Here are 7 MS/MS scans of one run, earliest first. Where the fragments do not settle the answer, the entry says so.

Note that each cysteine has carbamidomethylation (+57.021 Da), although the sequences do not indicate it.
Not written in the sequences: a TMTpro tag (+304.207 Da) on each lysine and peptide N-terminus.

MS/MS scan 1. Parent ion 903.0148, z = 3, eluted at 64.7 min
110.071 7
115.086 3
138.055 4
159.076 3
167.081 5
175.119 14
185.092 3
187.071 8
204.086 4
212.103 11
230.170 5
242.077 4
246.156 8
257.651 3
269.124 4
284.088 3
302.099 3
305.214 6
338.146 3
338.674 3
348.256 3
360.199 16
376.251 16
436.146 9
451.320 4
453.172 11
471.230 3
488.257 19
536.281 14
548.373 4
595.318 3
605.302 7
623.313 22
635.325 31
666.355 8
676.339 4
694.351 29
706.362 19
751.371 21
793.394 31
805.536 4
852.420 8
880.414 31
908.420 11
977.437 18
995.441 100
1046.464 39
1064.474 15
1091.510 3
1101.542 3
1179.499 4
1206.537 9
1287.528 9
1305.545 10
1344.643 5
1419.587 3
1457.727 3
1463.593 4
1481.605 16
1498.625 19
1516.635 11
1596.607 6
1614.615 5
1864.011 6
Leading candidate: ACSAGEDPNGS(ph)DSS(ph)DSAFQNAR (very high, 99%)
Explained intensity: 70%
From protein: Prickle planar cell polarity protein 2 (Prickle2, A0ABK0LLG8)
Observed mass: 2706.023 Da
Annotation:
110.071 7 unknown
115.086 3 unknown
138.055 4 unknown
159.076 3 int(SA)
167.081 5 unknown
175.119 14 y1
185.092 3 unknown
187.071 8 int(GE)
204.086 4 unknown
212.103 11 int(PN)
230.170 5 unknown
242.077 4 unknown
246.156 8 y2
257.651 3 unknown
269.124 4 int(PNG)
284.088 3 int(GED-H2O)
302.099 3 int(GED)
305.214 6 intact tag
338.146 3 unknown
338.674 3 unknown
348.256 3 a1
360.199 16 y3
376.251 16 b1
436.146 9 unknown
451.320 4 unknown
453.172 11 unknown
471.230 3 y4-NH3
488.257 19 y4
536.281 14 b2
548.373 4 unknown
595.318 3 a3
605.302 7 b3-H2O
623.313 22 b3
635.325 31 y5
666.355 8 a4
676.339 4 b4-H2O
694.351 29 b4
706.362 19 y6
751.371 21 b5
793.394 31 y7
805.536 4 unknown
852.420 8 a6
880.414 31 b6
908.420 11 y8
977.437 18 b7-H2O
995.441 100 b7
1046.464 39 unknown
1064.474 15 y10-H3PO4
1091.510 3 unknown
1101.542 3 unknown
1179.499 4 y11-H3PO4
1206.537 9 b9
1287.528 9 unknown
1305.545 10 unknown
1344.643 5 unknown
1419.587 3 unknown
1457.727 3 unknown
1463.593 4 unknown
1481.605 16 unknown
1498.625 19 unknown
1516.635 11 unknown
1596.607 6 unknown
1614.615 5 b13-H2O
1864.011 6 unknown

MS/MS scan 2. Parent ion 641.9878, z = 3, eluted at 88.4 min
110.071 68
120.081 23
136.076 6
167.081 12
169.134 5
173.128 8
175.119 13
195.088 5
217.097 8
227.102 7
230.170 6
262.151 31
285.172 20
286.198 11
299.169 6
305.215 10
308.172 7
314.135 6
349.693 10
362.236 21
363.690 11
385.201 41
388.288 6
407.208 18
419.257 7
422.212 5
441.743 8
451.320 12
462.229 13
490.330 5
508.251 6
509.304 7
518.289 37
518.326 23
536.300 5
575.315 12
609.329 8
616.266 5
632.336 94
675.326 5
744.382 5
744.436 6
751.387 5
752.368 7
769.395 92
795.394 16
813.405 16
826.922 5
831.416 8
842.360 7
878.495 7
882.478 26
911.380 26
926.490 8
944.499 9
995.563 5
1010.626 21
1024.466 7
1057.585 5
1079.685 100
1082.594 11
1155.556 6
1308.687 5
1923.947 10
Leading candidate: GSS(ph)PESLIHGIAESR (moderate, 80%); else GS(ph)SPESLIHGIAESR (very low, 15%)
Localization is not certain.
From protein: Dedicator of cytokinesis 11 (Dock11, A0A0G2JV16)
Observed mass: 1922.942 Da
Annotation under the best match:
110.071 68 imm. H
120.081 23 unknown
136.076 6 unknown
167.081 12 unknown
169.134 5 unknown
173.128 8 unknown
175.119 13 y1
195.088 5 int(HG)
217.097 8 unknown
227.102 7 int(PE)
230.170 6 unknown
262.151 31 y2
285.172 20 unknown
286.198 11 unknown
299.169 6 unknown
305.215 10 intact tag
308.172 7 int(IHG)
314.135 6 int(PES)
349.693 10 unknown
362.236 21 b1
363.690 11 unknown
385.201 41 y7^2+
388.288 6 unknown
407.208 18 unknown
419.257 7 unknown
422.212 5 unknown
441.743 8 y8^2+
451.320 12 unknown
462.229 13 y4
490.330 5 unknown
508.251 6 unknown
509.304 7 unknown
518.289 37 b3-H3PO4
518.326 23 unknown
536.300 5 unknown
575.315 12 y5
609.329 8 prec-H3PO4^3+
616.266 5 b3
632.336 94 y6
675.326 5 b10^2+
744.382 5 b5-H3PO4
744.436 6 unknown
751.387 5 y7-H2O
752.368 7 y7-NH3
769.395 92 y7
795.394 16 unknown
813.405 16 unknown
826.922 5 unknown
831.416 8 b6-H3PO4
842.360 7 b5
878.495 7 unknown
882.478 26 y8
911.380 26 b6-H2O
926.490 8 unknown
944.499 9 b7-H3PO4
995.563 5 y9
1010.626 21 unknown
1024.466 7 b7-H2O
1057.585 5 b8-H3PO4
1079.685 100 unknown
1082.594 11 y10
1155.556 6 b8
1308.687 5 y12
1923.947 10 prec

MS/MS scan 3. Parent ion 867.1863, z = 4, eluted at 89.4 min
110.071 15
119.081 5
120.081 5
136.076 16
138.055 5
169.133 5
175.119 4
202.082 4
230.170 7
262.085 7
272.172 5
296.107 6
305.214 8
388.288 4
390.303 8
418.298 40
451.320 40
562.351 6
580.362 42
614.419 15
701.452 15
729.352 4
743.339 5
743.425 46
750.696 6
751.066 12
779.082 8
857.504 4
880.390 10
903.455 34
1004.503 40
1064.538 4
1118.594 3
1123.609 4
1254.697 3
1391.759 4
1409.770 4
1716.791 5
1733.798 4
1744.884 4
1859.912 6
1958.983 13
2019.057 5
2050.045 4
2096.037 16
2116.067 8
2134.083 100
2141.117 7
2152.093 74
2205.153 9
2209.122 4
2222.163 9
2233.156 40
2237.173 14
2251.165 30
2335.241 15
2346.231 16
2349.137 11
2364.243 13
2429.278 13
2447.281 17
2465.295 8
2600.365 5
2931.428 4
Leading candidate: LPVSS(ph)STSNLHVDREQDVITCYEK (low, 40%); else LPVSSS(ph)TSNLHVDREQDVITCYEK (very low, 30%); else LPVSSSTS(ph)NLHVDREQDVITCYEK (very low, 20%); else LPVSSST(ph)SNLHVDREQDVITCYEK (very low, 10%)
Localization is not certain.
From protein: Tetratricopeptide repeat protein 7B (Ttc7b, A0A8I6A7F1)
Observed mass: 3464.716 Da
Annotation under the best match:
110.071 15 imm. H
119.081 5 unknown
120.081 5 unknown
136.076 16 imm. Y
138.055 5 unknown
169.133 5 unknown
175.119 4 unknown
202.082 4 int(SN)
230.170 7 unknown
262.085 7 int(TC)
272.172 5 unknown
296.107 6 unknown
305.214 8 intact tag
388.288 4 unknown
390.303 8 a1
418.298 40 b1
451.320 40 y1
562.351 6 y2-H2O
580.362 42 y2
614.419 15 b3
701.452 15 b4
729.352 4 unknown
743.339 5 unknown
743.425 46 y3
750.696 6 b17^3+
751.066 12 unknown
779.082 8 unknown
857.504 4 b6-H3PO4
880.390 10 unknown
903.455 34 y4
1004.503 40 y5
1064.538 4 unknown
1118.594 3 unknown
1123.609 4 unknown
1254.697 3 unknown
1391.759 4 unknown
1409.770 4 b11-H3PO4
1716.791 5 unknown
1733.798 4 unknown
1744.884 4 y11
1859.912 6 y12
1958.983 13 y13
2019.057 5 unknown
2050.045 4 unknown
2096.037 16 y14
2116.067 8 unknown
2134.083 100 unknown
2141.117 7 unknown
2152.093 74 b17-H3PO4
2205.153 9 unknown
2209.122 4 y15
2222.163 9 unknown
2233.156 40 unknown
2237.173 14 unknown
2251.165 30 b18-H3PO4
2335.241 15 unknown
2346.231 16 unknown
2349.137 11 b18
2364.243 13 b19-H3PO4
2429.278 13 unknown
2447.281 17 unknown
2465.295 8 b20-H3PO4
2600.365 5 unknown
2931.428 4 unknown

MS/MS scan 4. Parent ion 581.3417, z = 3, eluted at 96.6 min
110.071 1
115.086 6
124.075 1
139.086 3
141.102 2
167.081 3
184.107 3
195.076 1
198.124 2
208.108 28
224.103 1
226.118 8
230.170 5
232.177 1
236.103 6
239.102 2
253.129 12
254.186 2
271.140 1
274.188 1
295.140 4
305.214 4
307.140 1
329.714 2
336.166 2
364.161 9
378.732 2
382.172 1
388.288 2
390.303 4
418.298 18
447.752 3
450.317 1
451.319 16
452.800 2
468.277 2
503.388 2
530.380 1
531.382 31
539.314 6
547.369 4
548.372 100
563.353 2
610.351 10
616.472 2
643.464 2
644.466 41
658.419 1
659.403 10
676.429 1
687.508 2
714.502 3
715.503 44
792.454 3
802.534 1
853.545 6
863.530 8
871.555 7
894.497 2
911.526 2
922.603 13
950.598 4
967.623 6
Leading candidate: LILASS(ph)PQPK (very high, 98%)
Explained intensity: 62%
From protein: Family with sequence similarity 193, member A (Fam193a, D3ZIG8)
Observed mass: 1741.003 Da
Annotation:
110.071 1 unknown
115.086 6 unknown
124.075 1 unknown
139.086 3 unknown
141.102 2 unknown
167.081 3 unknown
184.107 3 unknown
195.076 1 unknown
198.124 2 int(PQ-CO)
208.108 28 unknown
224.103 1 unknown
226.118 8 int(PQ)
230.170 5 unknown
232.177 1 unknown
236.103 6 unknown
239.102 2 unknown
253.129 12 unknown
254.186 2 unknown
271.140 1 unknown
274.188 1 unknown
295.140 4 unknown
305.214 4 intact tag
307.140 1 unknown
329.714 2 unknown
336.166 2 unknown
364.161 9 unknown
378.732 2 y4-NH3^2+
382.172 1 unknown
388.288 2 unknown
390.303 4 a1
418.298 18 b1
447.752 3 unknown
450.317 1 unknown
451.319 16 y1
452.800 2 unknown
468.277 2 unknown
503.388 2 a2
530.380 1 unknown
531.382 31 b2
539.314 6 unknown
547.369 4 unknown
548.372 100 y2
563.353 2 unknown
610.351 10 unknown
616.472 2 a3
643.464 2 unknown
644.466 41 b3
658.419 1 y3-H2O
659.403 10 y3-NH3
676.429 1 y3
687.508 2 a4
714.502 3 unknown
715.503 44 b4
792.454 3 unknown
802.534 1 b5
853.545 6 unknown
863.530 8 unknown
871.555 7 b6-H3PO4
894.497 2 unknown
911.526 2 unknown
922.603 13 unknown
950.598 4 unknown
967.623 6 unknown

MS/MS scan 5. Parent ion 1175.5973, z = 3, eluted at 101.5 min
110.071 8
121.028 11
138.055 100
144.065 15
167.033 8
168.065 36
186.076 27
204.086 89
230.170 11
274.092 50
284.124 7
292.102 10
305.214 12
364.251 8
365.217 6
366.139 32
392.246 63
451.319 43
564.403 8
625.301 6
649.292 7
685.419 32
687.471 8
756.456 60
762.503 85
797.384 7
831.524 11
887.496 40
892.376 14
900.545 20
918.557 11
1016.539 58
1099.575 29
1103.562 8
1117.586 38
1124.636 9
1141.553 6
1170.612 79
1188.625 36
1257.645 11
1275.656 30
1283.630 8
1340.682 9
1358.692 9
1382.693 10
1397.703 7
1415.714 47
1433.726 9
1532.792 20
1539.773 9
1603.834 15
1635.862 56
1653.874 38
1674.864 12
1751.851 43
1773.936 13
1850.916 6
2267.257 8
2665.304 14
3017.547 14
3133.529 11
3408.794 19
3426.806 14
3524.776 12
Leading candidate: SPPVAMETASTGVAAVPDALDHS(ph)SSPTLK (low, 60%); else SPPVAMETASTGVAAVPDALDHSSS(ph)PTLK (very low, 35%)
Localization is not certain.
From protein: Reticulon-1 (Rtn1, Q64548)
Observed mass: 3523.770 Da
Annotation under the best match:
110.071 8 imm. H
121.028 11 unknown
138.055 100 unknown
144.065 15 unknown
167.033 8 unknown
168.065 36 unknown
186.076 27 unknown
204.086 89 unknown
230.170 11 unknown
274.092 50 unknown
284.124 7 int(PDA)
292.102 10 unknown
305.214 12 intact tag
364.251 8 a1
365.217 6 int(PPVA)
366.139 32 unknown
392.246 63 b1
451.319 43 y1
564.403 8 y2
625.301 6 int(PPVAME)
649.292 7 int(PDALDH)
685.419 32 b4
687.471 8 unknown
756.456 60 b5
762.503 85 y4
797.384 7 unknown
831.524 11 y5-H2O
887.496 40 b6
892.376 14 unknown
900.545 20 unknown
918.557 11 y6-H2O
1016.539 58 b7
1099.575 29 b8-H2O
1103.562 8 y7
1117.586 38 b8
1124.636 9 unknown
1141.553 6 unknown
1170.612 79 b9-H2O
1188.625 36 b9
1257.645 11 b10-H2O
1275.656 30 b10
1283.630 8 unknown
1340.682 9 unknown
1358.692 9 b11-H2O
1382.693 10 unknown
1397.703 7 unknown
1415.714 47 b12-H2O
1433.726 9 b12
1532.792 20 b13
1539.773 9 y11
1603.834 15 b14
1635.862 56 unknown
1653.874 38 y13-H3PO4
1674.864 12 b15
1751.851 43 y13
1773.936 13 b16
1850.916 6 y14
2267.257 8 unknown
2665.304 14 b25-H3PO4
3017.547 14 unknown
3133.529 11 y28
3408.794 19 unknown
3426.806 14 unknown
3524.776 12 prec

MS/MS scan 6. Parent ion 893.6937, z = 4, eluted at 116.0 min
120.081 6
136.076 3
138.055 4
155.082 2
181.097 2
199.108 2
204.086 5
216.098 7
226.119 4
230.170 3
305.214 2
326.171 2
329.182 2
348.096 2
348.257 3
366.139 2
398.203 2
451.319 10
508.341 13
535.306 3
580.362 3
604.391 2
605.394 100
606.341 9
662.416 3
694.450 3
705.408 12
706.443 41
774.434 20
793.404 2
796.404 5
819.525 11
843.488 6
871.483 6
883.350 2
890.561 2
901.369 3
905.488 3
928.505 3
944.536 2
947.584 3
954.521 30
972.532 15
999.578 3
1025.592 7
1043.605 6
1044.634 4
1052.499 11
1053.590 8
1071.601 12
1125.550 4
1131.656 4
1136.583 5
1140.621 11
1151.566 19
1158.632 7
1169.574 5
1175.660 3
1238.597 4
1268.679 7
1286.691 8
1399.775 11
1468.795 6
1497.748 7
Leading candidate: TEAVS(ph)PTVSQLS(ph)AVFENSESPGAITPGK (very low, 35%); else TEAVS(ph)PTVSQLSAVFENSES(ph)PGAITPGK (very low, 30%); else TEAVS(ph)PTVSQLSAVFENS(ph)ESPGAITPGK (very low, 30%)
Localization is not certain.
From protein: Neurabin-1 (Ppp1r9a, O35867)
Observed mass: 3570.746 Da
Annotation under the best match:
120.081 6 imm. F
136.076 3 unknown
138.055 4 unknown
155.082 2 int(PG)
181.097 2 int(PT-H2O)
199.108 2 int(PT)
204.086 5 unknown
216.098 7 int(SQ)
226.119 4 int(PGA)
230.170 3 unknown
305.214 2 intact tag
326.171 2 unknown
329.182 2 int(SQL)
348.096 2 unknown
348.257 3 unknown
366.139 2 unknown
398.203 2 unknown
451.319 10 y1
508.341 13 y2
535.306 3 b2
580.362 3 unknown
604.391 2 unknown
605.394 100 y3
606.341 9 b3
662.416 3 unknown
694.450 3 unknown
705.408 12 b4
706.443 41 y4
774.434 20 b5-H3PO4
793.404 2 unknown
796.404 5 unknown
819.525 11 y5
843.488 6 unknown
871.483 6 b6-H3PO4
883.350 2 unknown
890.561 2 y6
901.369 3 unknown
905.488 3 unknown
928.505 3 unknown
944.536 2 unknown
947.584 3 y7
954.521 30 unknown
972.532 15 b7-H3PO4
999.578 3 unknown
1025.592 7 unknown
1043.605 6 unknown
1044.634 4 y8
1052.499 11 b7-H2O
1053.590 8 unknown
1071.601 12 b8-H3PO4
1125.550 4 unknown
1131.656 4 unknown
1136.583 5 unknown
1140.621 11 unknown
1151.566 19 b8-H2O
1158.632 7 b9-H3PO4
1169.574 5 b8
1175.660 3 unknown
1238.597 4 b9-H2O
1268.679 7 unknown
1286.691 8 b10-H3PO4
1399.775 11 b11-H3PO4
1468.795 6 unknown
1497.748 7 b11

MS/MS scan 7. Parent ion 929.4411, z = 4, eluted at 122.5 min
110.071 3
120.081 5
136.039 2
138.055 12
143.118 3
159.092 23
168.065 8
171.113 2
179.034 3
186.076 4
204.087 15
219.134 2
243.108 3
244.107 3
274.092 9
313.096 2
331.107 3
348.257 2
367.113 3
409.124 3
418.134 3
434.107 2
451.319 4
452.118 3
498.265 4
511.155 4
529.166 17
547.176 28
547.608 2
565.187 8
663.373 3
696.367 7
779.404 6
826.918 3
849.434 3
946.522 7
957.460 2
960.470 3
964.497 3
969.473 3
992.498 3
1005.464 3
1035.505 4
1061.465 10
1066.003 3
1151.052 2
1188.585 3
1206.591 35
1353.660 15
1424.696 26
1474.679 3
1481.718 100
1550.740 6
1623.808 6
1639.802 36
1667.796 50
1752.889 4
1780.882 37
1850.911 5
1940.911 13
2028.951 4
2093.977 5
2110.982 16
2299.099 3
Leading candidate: RSDAEEVDFAGWLCSTIGLNQPST(ph)PTHAASI (high, 90%); else RSDAEEVDFAGWLCSTIGLNQPS(ph)TPTHAASI (very low, 10%)
Localization is not certain.
Explained intensity: 68%
From protein: Dual specificity mitogen-activated protein kinase kinase 1 (Map2k1, Q01986)
Observed mass: 3713.735 Da
Annotation under the best match:
110.071 3 imm. H
120.081 5 imm. F
136.039 2 unknown
138.055 12 unknown
143.118 3 int(IG-CO)
159.092 23 imm. W
168.065 8 unknown
171.113 2 int(IG)
179.034 3 unknown
186.076 4 unknown
204.087 15 unknown
219.134 2 y2
243.108 3 int(NQ)
244.107 3 int(GW)
274.092 9 unknown
313.096 2 unknown
331.107 3 unknown
348.257 2 unknown
367.113 3 unknown
409.124 3 unknown
418.134 3 unknown
434.107 2 unknown
451.319 4 unknown
452.118 3 unknown
498.265 4 y5
511.155 4 unknown
529.166 17 unknown
547.176 28 unknown
547.608 2 unknown
565.187 8 unknown
663.373 3 b3
696.367 7 y7
779.404 6 y8-H3PO4
826.918 3 unknown
849.434 3 unknown
946.522 7 unknown
957.460 2 unknown
960.470 3 unknown
964.497 3 a6
969.473 3 unknown
992.498 3 b6
1005.464 3 b15-H2O^2+
1035.505 4 unknown
1061.465 10 y10
1066.003 3 unknown
1151.052 2 unknown
1188.585 3 b8-H2O
1206.591 35 b8
1353.660 15 b9
1424.696 26 b10
1474.679 3 unknown
1481.718 100 b11
1550.740 6 unknown
1623.808 6 unknown
1639.802 36 a12
1667.796 50 b12
1752.889 4 a13
1780.882 37 b13
1850.911 5 unknown
1940.911 13 b14
2028.951 4 unknown
2093.977 5 unknown
2110.982 16 b16-H2O
2299.099 3 b18

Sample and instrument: The biological material was derived from Rattus norvegicus. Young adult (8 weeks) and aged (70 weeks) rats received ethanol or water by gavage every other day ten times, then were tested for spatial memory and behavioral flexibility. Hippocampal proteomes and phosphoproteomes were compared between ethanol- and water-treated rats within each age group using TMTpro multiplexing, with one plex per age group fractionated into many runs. Sample conditions: material: hippocampus; time: young adult (8 weeks old at start); extract: phosphopeptide enrichment; tmt mix: ethanol gavage and water gavage rats; fraction: 3. enzyme=trypsin. Which instrument? Q Exactive HF.